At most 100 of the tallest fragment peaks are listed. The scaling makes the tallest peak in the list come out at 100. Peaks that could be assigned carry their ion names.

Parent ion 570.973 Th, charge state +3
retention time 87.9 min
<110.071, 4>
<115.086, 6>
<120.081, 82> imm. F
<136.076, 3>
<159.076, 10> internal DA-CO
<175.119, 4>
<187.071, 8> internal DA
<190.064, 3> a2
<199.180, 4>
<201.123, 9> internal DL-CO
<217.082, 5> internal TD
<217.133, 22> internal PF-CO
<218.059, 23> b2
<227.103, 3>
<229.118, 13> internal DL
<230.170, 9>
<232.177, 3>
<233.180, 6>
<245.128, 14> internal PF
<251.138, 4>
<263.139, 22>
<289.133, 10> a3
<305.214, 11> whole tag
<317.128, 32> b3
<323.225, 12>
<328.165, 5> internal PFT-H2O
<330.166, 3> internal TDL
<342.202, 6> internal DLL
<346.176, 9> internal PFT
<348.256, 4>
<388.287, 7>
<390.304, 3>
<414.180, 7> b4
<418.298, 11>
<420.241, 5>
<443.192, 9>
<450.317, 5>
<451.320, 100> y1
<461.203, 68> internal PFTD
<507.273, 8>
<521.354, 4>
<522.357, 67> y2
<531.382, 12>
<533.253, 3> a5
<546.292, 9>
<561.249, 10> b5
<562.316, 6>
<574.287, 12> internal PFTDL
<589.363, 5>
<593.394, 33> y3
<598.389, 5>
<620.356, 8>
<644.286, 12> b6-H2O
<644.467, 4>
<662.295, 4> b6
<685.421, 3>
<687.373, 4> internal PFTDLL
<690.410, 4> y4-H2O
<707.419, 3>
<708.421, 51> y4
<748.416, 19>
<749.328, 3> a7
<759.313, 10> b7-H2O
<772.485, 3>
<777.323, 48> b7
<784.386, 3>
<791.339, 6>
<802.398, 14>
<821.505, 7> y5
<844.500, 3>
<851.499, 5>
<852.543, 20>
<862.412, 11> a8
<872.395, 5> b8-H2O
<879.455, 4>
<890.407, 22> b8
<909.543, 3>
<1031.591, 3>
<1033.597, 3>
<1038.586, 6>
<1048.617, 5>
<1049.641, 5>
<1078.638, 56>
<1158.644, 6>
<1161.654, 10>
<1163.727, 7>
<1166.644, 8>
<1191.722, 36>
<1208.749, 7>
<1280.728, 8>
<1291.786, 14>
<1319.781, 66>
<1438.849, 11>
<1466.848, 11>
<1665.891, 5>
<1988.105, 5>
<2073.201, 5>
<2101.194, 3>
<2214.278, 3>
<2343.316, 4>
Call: C(cam)GVPFTDLLDAAK(tmtpro) (confidence 99%)
PTMs: carbamidomethylation on C1 and a TMTpro tag on K13
Elemental formula: C70[13C]7H124N16[15N]2O23S
Theoretical neutral mass: 1709.8983 Da
Explained intensity: 57%
Backbone bonds with an ion: 11 of 12
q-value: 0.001
From protein: AMP deaminase 2 (Ampd2, Q02356)
Neutral mass: 1709.897 Da
Order taken from the database: C1-G2

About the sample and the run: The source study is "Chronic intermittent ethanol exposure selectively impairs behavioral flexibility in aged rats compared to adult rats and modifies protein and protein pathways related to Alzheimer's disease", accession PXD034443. Origin (species): Rattus norvegicus. Recorded for this sample: material: hippocampus; time: aged (70 weeks old at start); tmt mix: ethanol gavage and water gavage rats; fraction: 24. Digestion enzyme: trypsin. The mass spectrometer used for acquisition was Q Exactive HF.